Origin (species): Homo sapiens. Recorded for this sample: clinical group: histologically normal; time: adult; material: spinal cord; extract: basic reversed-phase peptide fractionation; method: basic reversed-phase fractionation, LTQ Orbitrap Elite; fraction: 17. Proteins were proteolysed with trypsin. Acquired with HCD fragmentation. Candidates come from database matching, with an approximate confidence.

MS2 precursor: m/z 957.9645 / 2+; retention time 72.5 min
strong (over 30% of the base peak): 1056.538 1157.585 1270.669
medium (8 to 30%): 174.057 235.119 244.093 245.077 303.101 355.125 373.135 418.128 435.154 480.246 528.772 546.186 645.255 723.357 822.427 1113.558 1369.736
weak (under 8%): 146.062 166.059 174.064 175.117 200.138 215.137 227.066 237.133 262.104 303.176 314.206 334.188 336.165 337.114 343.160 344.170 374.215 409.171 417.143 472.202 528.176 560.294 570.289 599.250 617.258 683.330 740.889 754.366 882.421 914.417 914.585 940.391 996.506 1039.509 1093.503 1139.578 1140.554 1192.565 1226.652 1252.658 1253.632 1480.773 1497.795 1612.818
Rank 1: [+43.0058]-MENQVLTPHVYWAQR
Confidence in the match: very strong
Cleavages seen: 12 of 14; Protein match: Very-long-chain (3R)-3-hydroxyacyl-CoA dehydratase 3 (HACD3, Q9P035); Position in protein: 1-15
Peak identities:
| m/z | ion |
|---|---|
| 175.117 | y1 |
| 303.176 | y2 |
| 374.215 | y3 |
| 560.294 | y4 |
| 723.357 | y5 |
| 822.427 | y6 |
| 480.246 | y7(2+) |
| 1056.538 | y8 |
| 528.772 | y8(2+) |
| 1157.585 | y9 |
| 1270.669 | y10 |
| 1369.736 | y11 |
| 1497.795 | y12 |
| 1093.503 | b9 |
| 1039.509 | y8-NH3 |
| 1139.578 | y9-H2O |
| 1140.554 | y9-NH3 |
| 570.289 | y9-H2O(2+) |
| 1252.658 | y10-H2O |
| 1253.632 | y10-NH3 |
| 1480.773 | y12-NH3 |
| 740.889 | y12-NH3(2+) |
| 215.137 | internal-LT |
| 235.119 | internal-PH |
| 237.133 | internal-HV |
| 244.093 | internal-EN |
| 314.206 | internal-VLT |
| 334.188 | internal-PHV |
| 336.165 | internal-TPH |
| 683.330 | internal-PHVYW |
| 754.366 | internal-PHVYWA |